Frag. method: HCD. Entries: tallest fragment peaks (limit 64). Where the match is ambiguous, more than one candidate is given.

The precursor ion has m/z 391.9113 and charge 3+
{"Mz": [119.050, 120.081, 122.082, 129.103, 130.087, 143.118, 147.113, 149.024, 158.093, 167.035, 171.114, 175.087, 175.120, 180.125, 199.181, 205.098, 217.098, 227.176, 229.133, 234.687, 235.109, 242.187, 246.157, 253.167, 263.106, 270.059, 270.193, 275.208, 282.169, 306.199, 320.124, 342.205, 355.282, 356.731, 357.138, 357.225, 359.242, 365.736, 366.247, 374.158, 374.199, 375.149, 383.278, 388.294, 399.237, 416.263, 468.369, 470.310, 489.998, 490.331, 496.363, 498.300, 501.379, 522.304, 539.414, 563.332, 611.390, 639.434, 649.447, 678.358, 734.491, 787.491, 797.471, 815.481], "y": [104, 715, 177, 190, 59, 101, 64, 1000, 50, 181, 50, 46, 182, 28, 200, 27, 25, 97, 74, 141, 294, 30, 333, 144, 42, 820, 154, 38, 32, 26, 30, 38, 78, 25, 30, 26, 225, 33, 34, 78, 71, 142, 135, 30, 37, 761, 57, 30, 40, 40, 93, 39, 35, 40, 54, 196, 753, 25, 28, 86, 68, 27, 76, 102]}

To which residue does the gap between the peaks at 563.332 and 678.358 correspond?
A gap of 115.026 fits aspartate (D), residue mass 115.027.

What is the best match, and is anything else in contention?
{"LRILDFGLAR": 0.99}

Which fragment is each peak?
y4 416.26, b5 611.39, imm(F) 120.08, y2 246.16, int DF-CO 235.11, y3 359.24, int IL-CO 199.18, y5 563.33, y1 175.12, b2 270.19, b2-NH3 253.17, b3 383.28, b7 815.48, int GL-CO 143.12, int IL 227.18, b4 496.36, y6 678.36, a3 355.28, b7-H2O 797.47, y2-NH3 229.13, a4 468.37, y1-NH3 158.09, int GL 171.11, int DF 263.11, y9-NH3++ 522.30, int ILD 342.21, y4-NH3 399.24, y5++ 282.17, int DFG 320.12, y3++ 180.13, int FG 205.10, a7 787.49, b5++ 306.20

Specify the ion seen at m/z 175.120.
The peak at m/z 175.120 belongs to y1, i.e. the last residue (R), charge 1+.

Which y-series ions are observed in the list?
y1, y2, y3, y4, y5 and y6.

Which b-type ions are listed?
b2, b3, b4, b5 and b7.